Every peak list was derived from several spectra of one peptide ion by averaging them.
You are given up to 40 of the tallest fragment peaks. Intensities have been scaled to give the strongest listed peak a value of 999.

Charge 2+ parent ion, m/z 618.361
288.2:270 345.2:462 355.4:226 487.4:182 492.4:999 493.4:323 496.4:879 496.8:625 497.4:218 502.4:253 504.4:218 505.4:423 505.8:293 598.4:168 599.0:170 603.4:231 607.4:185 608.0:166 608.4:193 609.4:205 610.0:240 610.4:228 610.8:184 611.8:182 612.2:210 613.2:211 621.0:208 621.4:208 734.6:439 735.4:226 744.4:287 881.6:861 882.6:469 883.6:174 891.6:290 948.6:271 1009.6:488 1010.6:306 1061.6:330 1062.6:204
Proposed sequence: ILQFLEFGIR
Probability: 0.99
Modified residues: none
Calculated mass: 1234.7074 Da
Bonds covered: 8 of 9
Order not shown by the fragments: none
Marked peaks: 288.2 is y2 +IR, 345.2 is y3 +G, 492.4 is y4 +F, 621.4 is y5 +E, 734.6 is y6 +L, 881.6 is y7 +F, 1009.6 is y8 +Q, 505.4 is y8++, 355.4 is b3 +ILQ, 502.4 is b4 +F, 744.4 is b6 +LE, 891.6 is b7 +F, 948.6 is b8 +G, 1061.6 is b9 +I, 603.4 is y5-H2O, 598.4 is b5-NH3, 609.4 is p-H2O++, 493.4 is y4 M+1, 735.4 is y6 M+1, 882.6 is y7 M+1, 1010.6 is y8 M+1, 1062.6 is b9 M+1

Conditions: Organism(s): Danio rerio. The fragmentation method was CID. Low-resolution MS/MS; allow 0.5 m/z on fragment masses.